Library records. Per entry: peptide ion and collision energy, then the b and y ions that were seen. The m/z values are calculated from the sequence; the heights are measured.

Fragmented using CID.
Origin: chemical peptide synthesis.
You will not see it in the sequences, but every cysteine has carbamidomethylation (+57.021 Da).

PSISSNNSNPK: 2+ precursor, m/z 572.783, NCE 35
185.092|12 [b2] / 244.166|22 [y2] / 280.145|17 [y5^2] / 298.176|9 [b3] / 337.167|1 [y6^2]
358.208|6 [y3] / 380.683|1 [y7^2] / 385.208|9 [b4] / 424.199|1 [y8^2] / 445.241|10 [y4]
472.240|3 [b5] / 480.741|7 [y9^2] / 524.257|4 [y10^2] / 559.283|10 [y5] / 586.283|2 [b6]
673.326|19 [y6] / 700.326|3 [b7] / 760.358|41 [y7] / 787.358|2 [b8] / 847.390|100 [y8]
901.401|17 [b9] / 960.474|47 [y9] / 998.454|1 [b10] / 1047.506|23 [y10]

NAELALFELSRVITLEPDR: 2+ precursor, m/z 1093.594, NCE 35
315.130|1 [b3] / 387.199|51 [y3] / 428.214|4 [b4] / 499.251|6 [b5] / 516.241|12 [y4]
549.817|1 [y9^2] / 593.333|1 [y10^2] / 612.335|4 [b6] / 629.325|9 [y5] / 649.875|19 [y11^2]
672.370|1 [b12^2] / 714.396|4 [y12^2] / 730.373|27 [y6] / 759.404|3 [b7] / 779.435|1 [b14^2]
787.930|5 [y13^2] / 835.977|1 [b15^2] / 843.457|18 [y7] / 844.473|14 [y14^2] / 879.991|10 [y15^2]
888.446|5 [b8] / 900.499|1 [b16^2] / 936.533|87 [y16^2] / 942.525|24 [y8] / 1001.530|14 [b9]
1006.539|2 [b18^2] / 1088.562|1 [b10] / 1098.627|1 [y9] / 1185.659|2 [y10] / 1244.663|17 [b11]
1298.743|8 [y11] / 1343.732|10 [b12] / 1427.785|2 [y12] / 1456.816|21 [b13] / 1557.864|30 [b14]
1574.854|2 [y13] / 1670.948|32 [b15] / 1687.938|1 [y14] / 1758.975|1 [y15] / 1799.990|100 [b16]
1897.043|1 [b17]

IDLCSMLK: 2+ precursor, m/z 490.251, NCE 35
147.113|3 [y1] / 229.118|32 [b2] / 260.197|3 [y2] / 342.202|7 [b3] / 376.196|13 [y6^2]
391.237|3 [y3] / 433.709|1 [y7^2] / 478.269|12 [y4] / 502.233|2 [b4] / 589.265|1 [b5]
638.300|33 [y5] / 720.305|4 [b6] / 751.384|100 [y6] / 833.390|7 [b7] / 866.411|33 [y7]

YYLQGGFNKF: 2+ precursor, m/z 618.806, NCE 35
294.181|9 [y2] / 327.134|87 [b2] / 399.201|1 [y7^2] / 408.224|11 [y3] / 440.218|36 [b3]
455.743|15 [y8^2] / 536.267|18 [b9^2] / 537.274|13 [y9^2] / 555.293|7 [y4] / 568.277|48 [b4]
612.314|7 [y5] / 625.298|3 [b5] / 669.336|75 [y6] / 682.320|10 [b6] / 797.394|46 [y7]
829.388|15 [b7] / 910.478|100 [y8] / 943.431|23 [b8] / 1071.526|28 [b9] / 1073.542|6 [y9]

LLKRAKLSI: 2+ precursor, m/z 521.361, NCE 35
219.134|11 [y2] / 227.175|3 [b2] / 266.179|1 [y5^2] / 332.218|3 [y3] / 344.229|1 [y6^2]
355.755|13 [b6^2] / 408.277|15 [y7^2] / 412.297|37 [b7^2] / 455.813|70 [b8^2] / 460.313|3 [y4]
464.819|100 [y8^2] / 511.371|5 [b4] / 531.350|2 [y5] / 582.409|3 [b5] / 687.451|9 [y6]
710.504|26 [b6] / 815.546|18 [y7] / 823.588|17 [b7] / 910.620|1 [b8] / 928.630|3 [y8]

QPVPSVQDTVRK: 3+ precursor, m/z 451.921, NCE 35
147.113|1 [y1] / 152.111|1 [y2^2] / 226.119|1 [b2] / 252.169|2 [y4^2] / 303.214|1 [y2]
309.682|1 [y5^2] / 325.187|1 [b3] / 373.711|2 [y6^2] / 402.282|1 [y3] / 422.240|1 [b4]
423.246|1 [y7^2] / 466.762|4 [y8^2] / 503.330|1 [y4] / 509.272|1 [b5] / 515.288|100 [y9^2]
564.822|9 [y10^2] / 604.325|1 [b11^2] / 608.340|1 [b6] / 613.349|1 [y11^2] / 618.357|2 [y5]
736.399|1 [b7] / 746.416|1 [y6] / 851.426|1 [b8]

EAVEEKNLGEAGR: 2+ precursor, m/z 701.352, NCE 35
201.087|3 [b2] / 232.140|4 [y2] / 300.155|5 [b3] / 303.178|33 [y3] / 422.735|8 [y8^2]
429.198|6 [b4] / 432.220|11 [y4] / 457.235|2 [b8^2] / 487.257|27 [y9^2] / 489.242|64 [y5]
550.267|1 [b10^2] / 551.778|26 [y10^2] / 558.241|13 [b5] / 601.312|59 [y11^2] / 602.326|55 [y6]
614.296|2 [b12^2] / 636.831|56 [y12^2] / 686.336|7 [b6] / 716.369|100 [y7] / 800.378|9 [b7]
844.464|66 [y8] / 913.463|15 [b8] / 970.484|3 [b9] / 973.506|60 [y9] / 1099.527|14 [b10]
1102.549|38 [y10] / 1170.564|3 [b11] / 1201.617|4 [y11] / 1227.585|2 [b12] / 1272.654|1 [y12]